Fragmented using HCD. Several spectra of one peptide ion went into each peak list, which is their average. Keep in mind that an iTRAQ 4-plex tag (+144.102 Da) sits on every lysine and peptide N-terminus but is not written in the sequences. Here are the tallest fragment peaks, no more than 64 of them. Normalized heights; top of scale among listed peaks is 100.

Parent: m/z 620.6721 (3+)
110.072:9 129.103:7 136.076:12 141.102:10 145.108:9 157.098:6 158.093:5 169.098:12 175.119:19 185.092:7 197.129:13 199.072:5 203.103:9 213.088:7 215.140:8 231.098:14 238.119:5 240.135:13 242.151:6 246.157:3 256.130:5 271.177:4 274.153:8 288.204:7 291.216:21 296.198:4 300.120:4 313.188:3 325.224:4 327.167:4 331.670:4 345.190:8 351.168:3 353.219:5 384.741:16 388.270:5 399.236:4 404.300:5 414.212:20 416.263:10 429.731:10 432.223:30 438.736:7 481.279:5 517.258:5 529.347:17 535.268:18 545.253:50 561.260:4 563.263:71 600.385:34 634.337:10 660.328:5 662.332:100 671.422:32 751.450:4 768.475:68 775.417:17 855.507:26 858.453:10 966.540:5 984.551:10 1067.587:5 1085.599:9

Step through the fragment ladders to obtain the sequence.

Charge 3+ and m/z 620.6721 put the neutral mass of the precursor at 1858.994 Da.

y fragments, read from the C-terminus, starting with one water and one proton (19.018):
y1 175.119: +156.101 = R
y2 288.204: +113.085 = L/I
y3 416.263: +128.059 = Q
y4 529.347: +113.084 = L/I
y5 600.385: +71.038 = A
y6 671.422: +71.037 = A
y7 768.475: +97.053 = P
y8 855.507: +87.032 = S
y9 984.551: +129.044 = E
y10 1085.599: +101.048 = T
The last y ion falls 774.40 short of MH+, which corresponds to unidentified residues

Reading the b ions from the N-terminus, with a proton (1.007) as the start:
b1 274.153: +273.146 = E with the terminal +144.10
b2 345.190: +71.037 = A
b3 432.223: +87.033 = S
b4 563.263: +131.040 = M
b5 662.332: +99.069 = V
b6 775.417: +113.085 = L/I

Result: EASMVITESPAALQLR, 1858.994 Da (calculated). The mass differences alone cannot distinguish L from I.

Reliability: confident, 99%
Peak identities: 141.102 = internal-PA-CO, 145.108 = whole tag, 157.098 = internal-SP-CO, 158.093 = y1-NH3, 169.098 = internal-PA, 175.119 = y1, 185.092 = internal-SP, 197.129 = internal-IT-H2O, 203.103 = internal-TE-CO, 213.088 = internal-TE-H2O, 215.140 = internal-IT, 231.098 = internal-TE, 238.119 = internal-SPA-H2O, 240.135 = internal-PAA, 242.151 = internal-LQ, 246.157 = a1, 256.130 = internal-SPA, 271.177 = y2-NH3, 274.153 = b1, 288.204 = y2, 313.188 = internal-ALQ, 327.167 = internal-SPAA, 345.190 = b2, 353.219 = internal-PAAL, 384.741 = y7^2+, 399.236 = y3-NH3, 414.212 = b3-H2O, 416.263 = y3, 432.223 = b3, 481.279 = internal-PAALQ, 529.347 = y4, 535.268 = a4, 545.253 = b4-H2O, 563.263 = b4, 600.385 = y5, 634.337 = a5, 662.332 = b5, 671.422 = y6, 751.450 = y7-NH3, 768.475 = y7, 775.417 = b6, 855.507 = y8, 858.453 = b7-H2O, 966.540 = y9-H2O, 984.551 = y9, 1067.587 = y10-H2O, 1085.599 = y10